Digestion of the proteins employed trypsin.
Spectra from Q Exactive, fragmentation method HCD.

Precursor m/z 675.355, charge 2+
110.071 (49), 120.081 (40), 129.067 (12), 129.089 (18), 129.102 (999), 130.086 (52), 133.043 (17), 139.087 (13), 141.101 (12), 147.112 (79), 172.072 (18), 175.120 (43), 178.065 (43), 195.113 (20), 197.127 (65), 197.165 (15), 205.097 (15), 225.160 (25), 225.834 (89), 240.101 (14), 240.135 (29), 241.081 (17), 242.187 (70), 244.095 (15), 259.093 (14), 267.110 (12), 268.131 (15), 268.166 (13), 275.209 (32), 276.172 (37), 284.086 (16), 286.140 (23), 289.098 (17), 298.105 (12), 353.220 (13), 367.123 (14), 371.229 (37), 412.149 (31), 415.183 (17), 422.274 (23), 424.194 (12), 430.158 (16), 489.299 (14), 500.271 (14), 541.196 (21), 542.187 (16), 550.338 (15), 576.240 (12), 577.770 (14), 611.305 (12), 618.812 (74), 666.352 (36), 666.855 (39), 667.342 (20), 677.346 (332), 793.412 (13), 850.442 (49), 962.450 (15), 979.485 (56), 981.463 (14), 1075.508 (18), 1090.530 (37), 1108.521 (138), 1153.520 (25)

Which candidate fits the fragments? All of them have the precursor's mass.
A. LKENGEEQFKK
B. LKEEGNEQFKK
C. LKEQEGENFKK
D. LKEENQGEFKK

Answer: B

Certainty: 99%
Annotation: 120.081 = imm(F), 129.102 = y1-18, 130.086 = y1-17, 147.112 = y1, 225.160 = b2-17, 242.187 = b2, 275.209 = y2, 353.220 = b3-18, 371.229 = b3, 422.274 = y3, 430.158 = EEGN internal, 500.271 = b4, 550.338 = y4, 618.812 = y10^2, 666.352 = prec-18^2, 666.855 = prec-17^2, 793.412 = y6, 850.442 = y7, 962.450 = y8-17, 979.485 = y8, 1075.508 = b9, 1090.530 = y9-18, 1108.521 = y9